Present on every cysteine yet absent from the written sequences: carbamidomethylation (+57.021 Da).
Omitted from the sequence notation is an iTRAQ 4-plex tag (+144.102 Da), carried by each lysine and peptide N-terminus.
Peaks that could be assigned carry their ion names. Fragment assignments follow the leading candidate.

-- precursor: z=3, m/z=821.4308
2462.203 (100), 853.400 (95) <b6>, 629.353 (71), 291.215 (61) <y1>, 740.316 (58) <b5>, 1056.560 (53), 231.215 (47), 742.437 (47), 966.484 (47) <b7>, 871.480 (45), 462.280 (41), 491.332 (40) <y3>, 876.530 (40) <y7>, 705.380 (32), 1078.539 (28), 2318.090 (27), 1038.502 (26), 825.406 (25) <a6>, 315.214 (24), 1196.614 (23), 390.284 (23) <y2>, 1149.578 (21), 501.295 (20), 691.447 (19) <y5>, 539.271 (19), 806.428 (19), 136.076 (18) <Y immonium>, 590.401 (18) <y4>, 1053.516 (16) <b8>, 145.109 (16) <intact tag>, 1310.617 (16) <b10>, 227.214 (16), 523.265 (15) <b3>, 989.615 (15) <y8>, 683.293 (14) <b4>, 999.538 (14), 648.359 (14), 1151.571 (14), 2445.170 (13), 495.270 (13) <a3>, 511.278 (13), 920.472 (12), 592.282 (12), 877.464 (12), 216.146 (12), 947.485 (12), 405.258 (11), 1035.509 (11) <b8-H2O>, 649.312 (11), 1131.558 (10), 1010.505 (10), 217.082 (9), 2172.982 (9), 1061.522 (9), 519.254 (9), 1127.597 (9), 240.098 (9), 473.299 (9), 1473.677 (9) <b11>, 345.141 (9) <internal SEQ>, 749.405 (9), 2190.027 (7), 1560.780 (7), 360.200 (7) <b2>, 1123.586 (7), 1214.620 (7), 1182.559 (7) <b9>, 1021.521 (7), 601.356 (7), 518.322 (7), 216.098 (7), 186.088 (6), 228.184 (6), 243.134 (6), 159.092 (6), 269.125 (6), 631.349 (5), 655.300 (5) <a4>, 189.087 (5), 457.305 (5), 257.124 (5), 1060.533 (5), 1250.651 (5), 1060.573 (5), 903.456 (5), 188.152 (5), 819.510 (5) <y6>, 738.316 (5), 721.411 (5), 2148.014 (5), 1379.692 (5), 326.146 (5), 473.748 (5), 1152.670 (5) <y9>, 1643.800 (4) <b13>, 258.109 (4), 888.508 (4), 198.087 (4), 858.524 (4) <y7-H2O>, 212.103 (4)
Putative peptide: TNYCGLISEQYLGQTVTVK
Confidence in the match: very high
Mods: only the fixed ones
Elemental formula: C103[13C]6H176N26[15N]2O34S
Precursor mass error: -2.5 ppm
Bonds covered: 17 of 18
Protein: Aspartate--tRNA(Asp/Asn) ligase (aspS, B4RPA1)
Position in protein: 3-21
Protein's organism: Neisseria gonorrhoeae
Order not fixed by the main ion series: T1-N2
Another precursor seems to contribute: AVWQLEQGASVAGTNTGWGNK, charge 3, m/z 821.43; its peaks: b2 315.214, y2 405.258, y3 462.280, b3 501.295, b4 629.353, y4 648.359, y5 705.380, b5 742.437, y6 806.428, b6 871.480, y7 920.472, b7 999.538, y8 1021.521, b8 1056.560, y9 1078.539, b9 1127.597, y10 1149.578

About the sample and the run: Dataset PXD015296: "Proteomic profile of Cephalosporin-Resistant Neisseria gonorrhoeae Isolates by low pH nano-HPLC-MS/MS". Derived from Neisseria gonorrhoeae. Experimental condition: material: cells; medium: GC agar; time: 20 h growth; extract: whole-cell lysate, tryptic peptides; itraq channels: reference strain ATCC 49226 (114) and three cephalosporin-resistant clinical isolates (115, 116, 117). Proteolysis: trypsin. What were the spectra measured on? Q Exactive.